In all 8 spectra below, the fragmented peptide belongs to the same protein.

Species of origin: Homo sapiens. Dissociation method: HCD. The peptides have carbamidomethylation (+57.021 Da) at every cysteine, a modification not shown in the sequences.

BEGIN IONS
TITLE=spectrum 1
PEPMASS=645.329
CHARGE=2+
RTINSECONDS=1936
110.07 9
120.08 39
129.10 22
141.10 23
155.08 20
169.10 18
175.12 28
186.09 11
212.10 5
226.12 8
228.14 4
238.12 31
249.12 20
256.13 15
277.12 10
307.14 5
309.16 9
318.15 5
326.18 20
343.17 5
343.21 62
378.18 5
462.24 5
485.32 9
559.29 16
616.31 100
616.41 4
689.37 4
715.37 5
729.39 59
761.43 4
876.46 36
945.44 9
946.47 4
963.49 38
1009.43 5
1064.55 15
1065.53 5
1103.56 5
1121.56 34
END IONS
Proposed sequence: APGTSFLGSEPAR
Probability correct: 99%
Peak identities:
imm. F 120.08
a2 141.10
int(PG) 155.08
b2 169.10
y1 175.12
b3 226.12
int(PGT-H2O) 238.12
int(PGT) 256.13
b4-H2O 309.16
y3-NH3 326.18
y3 343.21
y5 559.29
y6 616.31
y7 729.39
y8 876.46
y9-NH3 946.47
y9 963.49
y10 1064.55
y11-H2O 1103.56
y11 1121.56

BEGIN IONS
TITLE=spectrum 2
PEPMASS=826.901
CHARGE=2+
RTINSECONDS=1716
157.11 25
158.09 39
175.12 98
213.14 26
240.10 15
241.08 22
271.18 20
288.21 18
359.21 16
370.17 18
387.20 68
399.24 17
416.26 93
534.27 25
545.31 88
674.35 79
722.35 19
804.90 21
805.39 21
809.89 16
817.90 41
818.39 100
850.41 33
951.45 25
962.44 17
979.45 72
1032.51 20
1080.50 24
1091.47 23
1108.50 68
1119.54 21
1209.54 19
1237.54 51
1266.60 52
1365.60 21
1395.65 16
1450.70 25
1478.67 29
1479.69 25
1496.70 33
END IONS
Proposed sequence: RTEFSTQEEEQLR
Probability correct: 99%
Peak identities:
y1-H2O 157.11
y1-NH3 158.09
y1 175.12
y2-NH3 271.18
y2 288.21
a3 359.21
b3-NH3 370.17
b3 387.20
y3-NH3 399.24
y3 416.26
b4 534.27
y4 545.31
y5 674.35
b6 722.35
parent-H2O 2+ 817.90
parent-NH3 2+ 818.39
b7 850.41
a8 951.45
b8-NH3 962.44
b8 979.45
y8 1032.51
a9 1080.50
b9-NH3 1091.47
b9 1108.50
y9 1119.54
a10 1209.54
b10 1237.54
y10 1266.60
b11 1365.60
y11 1395.65
y12 1496.70

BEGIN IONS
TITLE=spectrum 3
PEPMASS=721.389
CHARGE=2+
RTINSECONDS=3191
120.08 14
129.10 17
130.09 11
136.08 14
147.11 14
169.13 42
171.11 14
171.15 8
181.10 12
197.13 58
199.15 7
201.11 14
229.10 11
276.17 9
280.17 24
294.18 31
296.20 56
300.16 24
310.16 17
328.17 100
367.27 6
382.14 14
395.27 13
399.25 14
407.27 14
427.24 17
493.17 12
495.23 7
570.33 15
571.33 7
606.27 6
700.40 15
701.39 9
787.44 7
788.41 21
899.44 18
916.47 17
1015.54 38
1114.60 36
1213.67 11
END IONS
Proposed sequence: MPVVVQSMYIFK
Probability correct: 99%
Peak identities:
imm. F 120.08
y1-H2O 129.10
y1-NH3 130.09
imm. Y 136.08
y1 147.11
int(PV-CO) 169.13
int(VV-CO) 171.15
int(PV) 197.13
int(VV) 199.15
a2 201.11
b2 229.10
y2-H2O 276.17
y2 294.18
int(PVV) 296.20
b3-H2O 310.16
b3 328.17
int(SMY) 382.14
int(PVVV) 395.27
a4 399.25
y3 407.27
b4 427.24
int(SMYI) 495.23
y4 570.33
y6 788.41
y7-NH3 899.44
y7 916.47
y8 1015.54
y9 1114.60
y10 1213.67

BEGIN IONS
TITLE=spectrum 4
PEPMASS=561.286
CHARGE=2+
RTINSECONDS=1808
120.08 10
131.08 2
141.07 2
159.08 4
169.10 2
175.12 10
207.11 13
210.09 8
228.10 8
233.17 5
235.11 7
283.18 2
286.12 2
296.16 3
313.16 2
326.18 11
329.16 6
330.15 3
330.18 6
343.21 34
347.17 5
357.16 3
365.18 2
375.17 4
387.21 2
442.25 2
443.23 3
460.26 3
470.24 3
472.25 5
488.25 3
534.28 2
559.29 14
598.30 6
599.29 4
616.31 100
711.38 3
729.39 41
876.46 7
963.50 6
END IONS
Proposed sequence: GTSFLGSEPAR
Probability correct: 99%
Peak identities:
imm. F 120.08
a2 131.08
b2-H2O 141.07
b2 159.08
int(PA) 169.10
y1 175.12
int(SF-CO) 207.11
b3-H2O 228.10
int(SF) 235.11
y3-NH3 326.18
y3 343.21
b4-H2O 375.17
y4 472.25
b5-H2O 488.25
y5 559.29
y6-H2O 598.30
y6-NH3 599.29
y6 616.31
y7-H2O 711.38
y7 729.39
y8 876.46
y9 963.50

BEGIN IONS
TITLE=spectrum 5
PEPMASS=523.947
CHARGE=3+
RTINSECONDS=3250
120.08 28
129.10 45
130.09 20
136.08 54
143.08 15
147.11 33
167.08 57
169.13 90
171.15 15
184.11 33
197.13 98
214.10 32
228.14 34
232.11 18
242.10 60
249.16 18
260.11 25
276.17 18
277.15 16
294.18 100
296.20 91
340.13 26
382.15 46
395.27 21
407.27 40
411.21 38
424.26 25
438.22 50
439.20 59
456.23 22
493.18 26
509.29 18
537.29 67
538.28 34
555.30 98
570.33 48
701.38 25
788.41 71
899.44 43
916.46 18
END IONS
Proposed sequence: QMPVVVQSMYIFK
Probability correct: 99%
Peak identities:
imm. F 120.08
y1-H2O 129.10
y1-NH3 130.09
imm. Y 136.08
y1 147.11
int(PV-CO) 169.13
int(PV) 197.13
int(VQ) 228.14
a2 232.11
b2-H2O 242.10
b2 260.11
y2-H2O 276.17
y2-NH3 277.15
y2 294.18
int(PVV) 296.20
b3-NH3 340.13
int(SMY) 382.15
int(PVVV) 395.27
y3 407.27
b4-H2O 438.22
b4-NH3 439.20
b4 456.23
b5-H2O 537.29
b5 555.30
y4 570.33
y5 701.38
y6 788.41
y7-NH3 899.44
y7 916.46

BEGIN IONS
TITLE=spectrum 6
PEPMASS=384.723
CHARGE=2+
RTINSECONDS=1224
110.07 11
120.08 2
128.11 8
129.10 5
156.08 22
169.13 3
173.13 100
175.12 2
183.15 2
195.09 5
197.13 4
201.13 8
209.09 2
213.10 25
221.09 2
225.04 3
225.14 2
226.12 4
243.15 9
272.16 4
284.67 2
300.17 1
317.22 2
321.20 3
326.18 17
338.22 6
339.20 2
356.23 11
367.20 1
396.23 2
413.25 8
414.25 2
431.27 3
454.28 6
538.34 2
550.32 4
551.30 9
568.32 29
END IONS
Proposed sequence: SINKIGH
Probability correct: 99%
Peak identities:
imm. H 110.07
y1 156.08
a2 173.13
y2-H2O 195.09
b2 201.13
y2 213.10
int(NK) 243.15
y5 2+ 284.67
y3 326.18
int(INK) 356.23
int(NKIG) 413.25
y4 454.28
b5-H2O 538.34
y5-NH3 551.30
y5 568.32

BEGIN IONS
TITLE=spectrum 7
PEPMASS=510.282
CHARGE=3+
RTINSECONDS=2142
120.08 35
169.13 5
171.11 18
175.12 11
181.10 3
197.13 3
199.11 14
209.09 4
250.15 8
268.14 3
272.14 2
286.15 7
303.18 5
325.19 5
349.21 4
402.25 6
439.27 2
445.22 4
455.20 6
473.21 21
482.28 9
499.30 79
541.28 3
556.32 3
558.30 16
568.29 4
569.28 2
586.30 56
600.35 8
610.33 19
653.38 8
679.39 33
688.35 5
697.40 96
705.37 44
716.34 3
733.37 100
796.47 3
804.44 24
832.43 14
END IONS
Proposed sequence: RDNSLFVPTPVQR
Probability correct: 99%
Peak identities:
imm. F 120.08
int(VP-CO) 169.13
int(PT-CO) 171.11
y1 175.12
int(PT-H2O) 181.10
int(VP) 197.13
int(PT) 199.11
y4 2+ 250.15
b2 272.14
y2-NH3 286.15
y2 303.18
int(PVQ) 325.19
y6 2+ 349.21
y3 402.25
a4 445.22
b4-H2O 455.20
b4 473.21
y4-NH3 482.28
y4 499.30
a5 558.30
b5-H2O 568.29
b5-NH3 569.28
b5 586.30
y5 600.35
y6-H2O 679.39
y6 697.40
a6 705.37
b6-NH3 716.34
b6 733.37
y7 796.47
a7 804.44
b7 832.43

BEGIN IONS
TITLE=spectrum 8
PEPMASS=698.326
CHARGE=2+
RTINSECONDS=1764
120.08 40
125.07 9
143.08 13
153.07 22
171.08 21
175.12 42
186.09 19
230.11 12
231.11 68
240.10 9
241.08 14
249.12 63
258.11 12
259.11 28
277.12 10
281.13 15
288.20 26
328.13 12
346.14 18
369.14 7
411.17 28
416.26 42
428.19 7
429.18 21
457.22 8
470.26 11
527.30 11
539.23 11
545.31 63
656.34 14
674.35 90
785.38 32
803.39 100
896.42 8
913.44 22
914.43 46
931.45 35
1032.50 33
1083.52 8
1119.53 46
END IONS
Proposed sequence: EFSTQEEEQLR
Probability correct: 99%
Peak identities:
imm. F 120.08
y1 175.12
int(TQ) 230.11
int(QE-H2O) 240.10
a2 249.12
int(QE) 258.11
b2-H2O 259.11
b2 277.12
y2 288.20
b3-H2O 346.14
y3 416.26
y7-H2O 2+ 457.22
y4-H2O 527.30
y4 545.31
y5-H2O 656.34
y5 674.35
y6-H2O 785.38
y6 803.39
y7-H2O 913.44
y7-NH3 914.43
y7 931.45
y8 1032.50
y9 1119.53

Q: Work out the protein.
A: Phytanoyl-CoA dioxygenase domain-containing protein 1 (PHYHD1, Q5SRE7).

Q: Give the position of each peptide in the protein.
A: RTEFSTQEEEQLR (50-62), EFSTQEEEQLR (52-62), SINKIGH (99-105), QMPVVVQSMYIFK (133-145), MPVVVQSMYIFK (134-145), APGTSFLGSEPAR (210-222), GTSFLGSEPAR (212-222), RDNSLFVPTPVQR (222-234).

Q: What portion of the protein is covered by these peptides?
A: 58 out of 291 residues (20%).